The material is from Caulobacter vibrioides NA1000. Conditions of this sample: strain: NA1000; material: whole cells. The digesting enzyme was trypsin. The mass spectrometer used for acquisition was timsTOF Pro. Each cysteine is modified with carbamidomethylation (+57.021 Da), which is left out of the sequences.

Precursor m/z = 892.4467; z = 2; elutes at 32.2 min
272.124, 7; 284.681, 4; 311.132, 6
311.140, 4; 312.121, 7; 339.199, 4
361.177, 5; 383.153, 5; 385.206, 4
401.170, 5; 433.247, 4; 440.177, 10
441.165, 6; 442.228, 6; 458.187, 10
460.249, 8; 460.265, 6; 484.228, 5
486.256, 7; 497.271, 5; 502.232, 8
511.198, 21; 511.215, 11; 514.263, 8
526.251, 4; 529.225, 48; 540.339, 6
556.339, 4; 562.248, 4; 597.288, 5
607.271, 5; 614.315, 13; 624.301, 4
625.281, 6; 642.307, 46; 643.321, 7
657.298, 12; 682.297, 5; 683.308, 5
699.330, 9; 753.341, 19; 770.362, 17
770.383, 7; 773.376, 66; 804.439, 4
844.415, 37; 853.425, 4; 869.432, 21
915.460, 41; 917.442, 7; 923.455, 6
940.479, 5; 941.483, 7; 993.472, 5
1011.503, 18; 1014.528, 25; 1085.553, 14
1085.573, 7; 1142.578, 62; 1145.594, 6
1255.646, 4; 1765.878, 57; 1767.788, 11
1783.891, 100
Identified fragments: {"361.177": "y3 +ADR", "460.249": "y4 +V", "773.376": "y7 +PTD", "844.415": "y8 +A", "915.460": "y9 +A", "1014.528": "y10 +V", "1085.553": "y11 +A", "1142.578": "y12 +G", "1255.646": "y13 +I", "458.187": "b4", "529.225": "b5 +A", "642.307": "b6 +I", "699.330": "b7 +G", "770.362": "b8 +A", "869.432": "b9 +V", "940.479": "b10 +A", "1011.503": "b11 +A", "311.132": "b3-H2O", "312.121": "b3-NH3", "440.177": "b4-H2O", "441.165": "b4-NH3", "511.215": "b5-H2O", "624.301": "b6-H2O", "625.281": "b6-NH3", "682.297": "b7-NH3", "753.341": "b8-NH3", "923.455": "b10-NH3", "614.315": "a6", "272.124": "internal-AEA", "339.199": "internal-VAAP", "385.206": "internal-AEAI"}
Plausible peptides: {"QEAEAIGAVAAPTDVADR": "99%"}
Mods: none
Molecular formula: C74H122N22O29
Mass error: +2.3 ppm
Backbone bonds with an ion: 10 of 17
From protein: Short chain dehydrogenase (CCNA_03799, A0A0H3CG21)
Residues: 77-94
Protein's organism: Caulobacter vibrioides
Neutral mass: 1782.879 Da
Residues the ladder does not order: Q1-E4, P12-D14, A16-R18